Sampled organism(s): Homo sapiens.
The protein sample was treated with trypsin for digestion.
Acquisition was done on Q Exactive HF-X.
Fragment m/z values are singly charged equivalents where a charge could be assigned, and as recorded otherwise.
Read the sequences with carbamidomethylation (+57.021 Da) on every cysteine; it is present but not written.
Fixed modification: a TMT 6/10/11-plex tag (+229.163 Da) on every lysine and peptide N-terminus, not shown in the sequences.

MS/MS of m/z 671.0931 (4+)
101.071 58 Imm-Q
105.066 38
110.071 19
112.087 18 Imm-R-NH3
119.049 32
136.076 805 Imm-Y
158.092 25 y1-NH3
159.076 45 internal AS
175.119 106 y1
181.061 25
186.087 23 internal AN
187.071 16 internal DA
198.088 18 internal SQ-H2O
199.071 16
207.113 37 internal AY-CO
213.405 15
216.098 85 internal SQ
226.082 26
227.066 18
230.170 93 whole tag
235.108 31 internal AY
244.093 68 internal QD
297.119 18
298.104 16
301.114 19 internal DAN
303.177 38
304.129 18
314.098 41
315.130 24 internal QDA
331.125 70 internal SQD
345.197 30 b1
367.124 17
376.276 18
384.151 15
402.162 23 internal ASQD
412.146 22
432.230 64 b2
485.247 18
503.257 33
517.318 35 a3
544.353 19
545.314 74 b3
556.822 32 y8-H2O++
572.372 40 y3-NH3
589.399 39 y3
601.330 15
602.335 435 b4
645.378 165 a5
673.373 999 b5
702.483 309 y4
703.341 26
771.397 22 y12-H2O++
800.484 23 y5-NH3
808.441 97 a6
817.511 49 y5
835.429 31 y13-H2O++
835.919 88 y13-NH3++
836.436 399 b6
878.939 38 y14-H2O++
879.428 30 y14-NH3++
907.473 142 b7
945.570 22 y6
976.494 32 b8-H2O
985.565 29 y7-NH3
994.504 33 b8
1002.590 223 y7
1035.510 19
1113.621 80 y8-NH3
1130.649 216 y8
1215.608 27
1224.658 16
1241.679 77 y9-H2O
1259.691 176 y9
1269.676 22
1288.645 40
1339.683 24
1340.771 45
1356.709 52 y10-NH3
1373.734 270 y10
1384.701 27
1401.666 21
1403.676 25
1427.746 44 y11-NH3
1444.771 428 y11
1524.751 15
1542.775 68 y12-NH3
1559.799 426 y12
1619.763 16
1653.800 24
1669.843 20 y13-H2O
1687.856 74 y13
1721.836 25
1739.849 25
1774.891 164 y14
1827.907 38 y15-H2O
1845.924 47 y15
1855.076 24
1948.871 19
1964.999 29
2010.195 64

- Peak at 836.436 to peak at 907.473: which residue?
  Difference 71.037, in line with alanine (A) (residue mass 71.037).

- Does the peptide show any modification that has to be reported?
  None.

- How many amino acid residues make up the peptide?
  Residues: 21.

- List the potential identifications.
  {"DSLGAYASQDANEQGQDLGKR": 0.99}

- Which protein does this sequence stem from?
  182 kDa tankyrase-1-binding protein (TNKS1BP1, Q9C0C2), residues 892 to 912.

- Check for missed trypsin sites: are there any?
  Missed cleavage count: 1; located after K20.

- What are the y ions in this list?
  y1, y3, y4, y5, y6, y7, y8, y9, y10, y11, y12, y13, y14 and y15.